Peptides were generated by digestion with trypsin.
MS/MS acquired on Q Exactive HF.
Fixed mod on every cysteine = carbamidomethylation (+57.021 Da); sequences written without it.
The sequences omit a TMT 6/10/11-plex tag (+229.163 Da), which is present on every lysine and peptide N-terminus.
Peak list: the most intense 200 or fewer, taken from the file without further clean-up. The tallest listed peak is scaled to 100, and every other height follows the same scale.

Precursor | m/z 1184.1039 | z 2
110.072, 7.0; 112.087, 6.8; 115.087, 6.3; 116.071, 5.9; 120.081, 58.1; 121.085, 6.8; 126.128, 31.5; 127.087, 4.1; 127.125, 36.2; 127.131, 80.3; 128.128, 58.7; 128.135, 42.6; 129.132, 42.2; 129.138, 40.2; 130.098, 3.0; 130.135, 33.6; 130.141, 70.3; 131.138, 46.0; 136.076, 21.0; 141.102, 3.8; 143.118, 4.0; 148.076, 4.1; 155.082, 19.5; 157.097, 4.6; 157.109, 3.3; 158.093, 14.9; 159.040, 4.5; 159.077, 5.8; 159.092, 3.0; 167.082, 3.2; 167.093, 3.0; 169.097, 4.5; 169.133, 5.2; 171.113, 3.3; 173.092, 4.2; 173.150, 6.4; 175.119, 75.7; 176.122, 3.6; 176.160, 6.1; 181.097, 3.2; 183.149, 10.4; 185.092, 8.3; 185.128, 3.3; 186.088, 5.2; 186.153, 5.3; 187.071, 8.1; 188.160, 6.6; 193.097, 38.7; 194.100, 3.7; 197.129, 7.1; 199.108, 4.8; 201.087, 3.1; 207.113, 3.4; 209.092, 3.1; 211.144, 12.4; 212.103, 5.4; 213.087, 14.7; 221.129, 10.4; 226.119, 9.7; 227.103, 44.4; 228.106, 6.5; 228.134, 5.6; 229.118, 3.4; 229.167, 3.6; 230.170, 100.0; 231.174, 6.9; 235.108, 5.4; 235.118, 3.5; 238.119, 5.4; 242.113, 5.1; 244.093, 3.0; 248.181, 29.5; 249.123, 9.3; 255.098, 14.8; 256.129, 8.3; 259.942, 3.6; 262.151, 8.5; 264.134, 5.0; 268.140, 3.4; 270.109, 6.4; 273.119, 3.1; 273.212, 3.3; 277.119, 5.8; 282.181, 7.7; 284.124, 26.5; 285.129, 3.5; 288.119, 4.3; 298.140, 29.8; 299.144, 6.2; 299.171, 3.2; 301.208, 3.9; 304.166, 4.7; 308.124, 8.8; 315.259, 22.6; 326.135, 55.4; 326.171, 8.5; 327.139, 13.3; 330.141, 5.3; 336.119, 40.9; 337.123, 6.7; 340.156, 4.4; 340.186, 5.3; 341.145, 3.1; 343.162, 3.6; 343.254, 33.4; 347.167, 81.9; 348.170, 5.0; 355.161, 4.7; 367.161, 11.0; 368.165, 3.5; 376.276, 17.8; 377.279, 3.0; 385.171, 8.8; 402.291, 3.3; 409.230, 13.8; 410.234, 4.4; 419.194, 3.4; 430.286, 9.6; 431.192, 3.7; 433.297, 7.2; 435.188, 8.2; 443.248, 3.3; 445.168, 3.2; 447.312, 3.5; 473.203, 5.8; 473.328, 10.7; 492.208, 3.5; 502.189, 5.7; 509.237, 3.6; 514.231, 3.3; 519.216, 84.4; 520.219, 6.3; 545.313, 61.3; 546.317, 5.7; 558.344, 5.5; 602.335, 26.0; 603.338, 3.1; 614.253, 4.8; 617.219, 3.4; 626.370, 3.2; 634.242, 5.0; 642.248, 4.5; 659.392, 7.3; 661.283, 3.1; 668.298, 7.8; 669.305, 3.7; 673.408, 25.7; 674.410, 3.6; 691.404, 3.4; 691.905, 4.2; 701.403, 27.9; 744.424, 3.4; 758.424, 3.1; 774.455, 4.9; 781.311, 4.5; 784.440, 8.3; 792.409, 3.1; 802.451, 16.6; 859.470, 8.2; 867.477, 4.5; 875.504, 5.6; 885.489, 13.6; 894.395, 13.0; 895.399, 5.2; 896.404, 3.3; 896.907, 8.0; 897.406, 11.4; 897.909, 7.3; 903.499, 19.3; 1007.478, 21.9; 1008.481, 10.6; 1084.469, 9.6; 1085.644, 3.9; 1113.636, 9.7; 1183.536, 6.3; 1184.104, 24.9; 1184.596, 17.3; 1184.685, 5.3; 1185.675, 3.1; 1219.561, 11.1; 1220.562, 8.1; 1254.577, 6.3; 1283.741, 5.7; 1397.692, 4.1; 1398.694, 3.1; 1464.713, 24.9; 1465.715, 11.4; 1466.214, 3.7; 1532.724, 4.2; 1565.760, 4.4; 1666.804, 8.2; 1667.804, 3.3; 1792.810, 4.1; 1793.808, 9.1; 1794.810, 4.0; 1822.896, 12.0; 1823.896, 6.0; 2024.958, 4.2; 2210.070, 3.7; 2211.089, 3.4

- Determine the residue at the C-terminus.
  Residue: arginine (R).

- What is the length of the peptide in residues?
  A total of 21 residues.

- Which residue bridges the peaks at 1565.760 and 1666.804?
  The match is threonine (T): gap 101.044, residue mass 101.048.

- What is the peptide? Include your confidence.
  LSDGVTTPLAVGFVFDGDGDR
Certainty: 0.99
Competing matches: none

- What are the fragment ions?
  Imm-R-17 (112.087) | Imm-F (120.081) | Imm-F+i (121.085) | tag reporter (126.128) | tag reporter (127.125) | tag reporter (127.131) | tag reporter (128.128) | tag reporter (128.135) | tag reporter (129.132) | tag reporter (129.138) | tag reporter (130.135) | tag reporter (130.141) | tag reporter (131.138) | int. AV-28 (143.118) | int. GV (157.097) | y(1)-18 (157.109) | y(1)-17 (158.093) | int. AV (171.113) | y(1) (175.119) | y(1)+i (176.122) | int. TP-18 (181.097) | int. PL-28 (183.149) | int. LA (185.128) | int. TP (199.108) | int. PL (211.144) | int. AVG (228.134) | cleaved tag (230.170) | cleaved tag+i (231.174) | y(2)-17 (273.119) | int. PLA (282.181) | int. VGF (304.166) | a(1) (315.259) | y(3)-17 (330.141) | b(1) (343.254) | y(3) (347.167) | y(3)+i (348.170) | a(2) (402.291) | int. VFDG (419.194) | b(2) (430.286) | y(4)-17 (445.168) | y(5)-17 (502.189) | int. FVFD (509.237) | y(5) (519.216) | y(5)+i (520.219) | b(3) (545.313) | b(3)+i (546.317) | b(4) (602.335) | b(4)+i (603.338) | y(6)-17 (617.219) | y(6) (634.242) | a(5) (673.408) | a(5)+i (674.410) | b(5) (701.403) | a(6) (774.455) | y(7) (781.311) | b(6)-18 (784.440) | b(6) (802.451) | a(7) (875.504) | b(7)-18 (885.489) | b(7) (903.499) | y(10) (1084.469) | a(9) (1085.644) | b(9) (1113.636) | precursor^2 (1184.104) | precursor^2+i (1184.596) | y(12) (1254.577) | b(11) (1283.741) | y(14) (1464.713) | y(14)+i (1465.715) | y(15) (1565.760) | y(16) (1666.804) | y(16)+i (1667.804) | y(18) (1822.896) | y(18)+i (1823.896) | y(20) (2024.958)

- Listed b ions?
  b1, b2, b3, b4, b5, b6, b7, b9 and b11.

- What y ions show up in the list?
  y1, y3, y5, y6, y7, y10, y12, y14, y15, y16, y18 and y20.

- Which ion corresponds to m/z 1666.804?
  Ion: y(16). m/z: 1666.804. Corresponds to the last 16 residues (TTPLAVGFVFDGDGDR), charge 1+.

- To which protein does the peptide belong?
  Phosphoglucomutase (Synpcc7942_1268, Q31NS1), residues 245 to 265.